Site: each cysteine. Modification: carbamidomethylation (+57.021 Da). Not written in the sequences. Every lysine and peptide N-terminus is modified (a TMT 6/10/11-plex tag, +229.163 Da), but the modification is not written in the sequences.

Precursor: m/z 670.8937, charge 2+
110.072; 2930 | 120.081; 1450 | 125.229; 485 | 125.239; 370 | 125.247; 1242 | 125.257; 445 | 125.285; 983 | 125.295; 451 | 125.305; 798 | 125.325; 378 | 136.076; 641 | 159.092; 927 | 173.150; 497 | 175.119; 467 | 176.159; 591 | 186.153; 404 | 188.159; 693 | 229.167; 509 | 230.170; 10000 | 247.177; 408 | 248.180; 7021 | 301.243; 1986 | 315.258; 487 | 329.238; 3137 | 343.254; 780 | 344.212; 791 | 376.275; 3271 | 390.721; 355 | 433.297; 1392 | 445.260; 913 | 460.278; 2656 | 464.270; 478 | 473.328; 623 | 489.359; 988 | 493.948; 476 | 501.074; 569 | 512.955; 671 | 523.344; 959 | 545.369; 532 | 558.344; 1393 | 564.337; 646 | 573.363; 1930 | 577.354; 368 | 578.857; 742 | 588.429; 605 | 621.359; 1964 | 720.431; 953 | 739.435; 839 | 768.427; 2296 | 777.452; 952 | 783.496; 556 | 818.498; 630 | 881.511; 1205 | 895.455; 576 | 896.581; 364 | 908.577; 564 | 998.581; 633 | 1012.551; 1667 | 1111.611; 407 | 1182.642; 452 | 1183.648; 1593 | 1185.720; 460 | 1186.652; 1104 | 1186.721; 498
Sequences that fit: {"VMLFGMGK": "confident"}
Mods: only the fixed ones; Formula: C56[13C]8H107N11[15N]2O13S2; Calculated mass: 1339.7762 Da; Error: -2.5 ppm; Share of listed intensity explained: 47%; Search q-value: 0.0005; From protein: Cytochrome P450 1A (CYP1A2, A0A8C4YTC7); Location: 511-518; Protein's organism: Gadus morhua; Neutral mass: 1339.773 Da; Order not shown by the fragments: none
Annotation: 120.08 (immonium F) | 230.17 (tag ion) | 301.24 (a1) | 329.24 (b1) | 376.28 (y1) | 433.30 (y2) | 460.28 (b2) | 545.37 (a3) | 564.34 (y3) | 573.36 (b3) | 621.36 (y4) | 720.43 (b4) | 768.43 (y5) | 777.45 (b5) | 881.51 (y6) | 1012.55 (y7)

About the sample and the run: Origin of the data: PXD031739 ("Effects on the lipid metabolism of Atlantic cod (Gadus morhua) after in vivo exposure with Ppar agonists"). The specimen is from Gadus morhua. Conditions of this sample: material: liver. Digestion protease: trypsin. Mass spectrometer Q Exactive, fragmentation HCD.